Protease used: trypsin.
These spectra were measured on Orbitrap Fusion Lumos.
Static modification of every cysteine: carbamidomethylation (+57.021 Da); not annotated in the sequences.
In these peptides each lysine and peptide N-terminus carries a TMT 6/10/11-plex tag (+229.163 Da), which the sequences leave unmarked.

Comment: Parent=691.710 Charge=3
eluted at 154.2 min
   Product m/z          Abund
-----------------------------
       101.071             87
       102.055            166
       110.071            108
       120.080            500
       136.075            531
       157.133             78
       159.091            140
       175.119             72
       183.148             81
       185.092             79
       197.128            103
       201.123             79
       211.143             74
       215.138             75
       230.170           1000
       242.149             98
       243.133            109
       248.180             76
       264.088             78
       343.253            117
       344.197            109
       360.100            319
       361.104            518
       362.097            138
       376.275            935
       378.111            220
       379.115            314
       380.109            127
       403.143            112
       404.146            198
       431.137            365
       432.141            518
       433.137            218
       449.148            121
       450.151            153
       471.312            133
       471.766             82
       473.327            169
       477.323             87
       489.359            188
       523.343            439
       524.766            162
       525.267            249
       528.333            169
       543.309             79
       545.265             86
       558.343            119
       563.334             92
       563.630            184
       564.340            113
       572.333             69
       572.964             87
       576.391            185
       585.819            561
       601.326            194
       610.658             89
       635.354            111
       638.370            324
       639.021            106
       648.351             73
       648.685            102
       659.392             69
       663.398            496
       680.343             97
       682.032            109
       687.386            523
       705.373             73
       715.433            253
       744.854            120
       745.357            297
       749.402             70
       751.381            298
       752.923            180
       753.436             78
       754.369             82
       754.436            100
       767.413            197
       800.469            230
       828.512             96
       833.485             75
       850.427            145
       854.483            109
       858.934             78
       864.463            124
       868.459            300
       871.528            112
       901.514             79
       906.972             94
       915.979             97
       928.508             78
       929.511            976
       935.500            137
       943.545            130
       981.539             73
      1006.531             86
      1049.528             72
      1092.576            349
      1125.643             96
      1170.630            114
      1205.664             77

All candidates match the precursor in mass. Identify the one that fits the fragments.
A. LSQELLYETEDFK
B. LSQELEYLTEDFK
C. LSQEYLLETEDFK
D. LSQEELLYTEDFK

Answer: B, LSQELEYLTEDFK. Matched b and y fragment ions: 10 for A, 13 for B, 9 for C and 10 for D.

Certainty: near certain
Assigned peaks: 101.07: imm Q, 102.06: imm E, 120.08: imm F, 136.08: imm Y, 230.17: tag ion, 343.25: b_1, 376.28: y_1, 523.34: y_2, 558.34: b_3, 638.37: y_3, 659.39: a_4, 687.39: b_4, 749.40: y_4-18, 767.41: y_4, 800.47: b_5, 868.46: y_5, 901.51: a_6, 929.51: b_6, 981.54: y_6, 1092.58: b_7, 1205.66: b_8